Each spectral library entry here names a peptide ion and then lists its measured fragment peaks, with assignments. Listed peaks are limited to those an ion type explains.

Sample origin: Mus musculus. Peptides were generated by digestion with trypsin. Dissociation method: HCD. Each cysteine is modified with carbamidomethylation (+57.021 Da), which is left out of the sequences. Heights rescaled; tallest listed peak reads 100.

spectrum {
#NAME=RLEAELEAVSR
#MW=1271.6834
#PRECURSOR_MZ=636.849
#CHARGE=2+
m/z (Th)       Intensity (%)  ion
--------------------------------------------
102.055        16             immonium E
112.087        8              immonium R-NH3
157.109        13             y1-H2O
158.092        14             y1-NH3
175.119        66             y1
245.125        14             y2-NH3
399.235        10             b3
421.223        7              b7 2+
432.256        19             y4
599.311        9              b5
627.847        24             prec-H2O 2+
628.338        100            prec-NH3 2+
674.382        7              y6
841.445        18             b7
874.464        15             y8
912.475        11             b8
1003.500       8              y9
1011.542       9              b9
1098.564       8              b10
1116.605       13             y10
}
Confidence: confident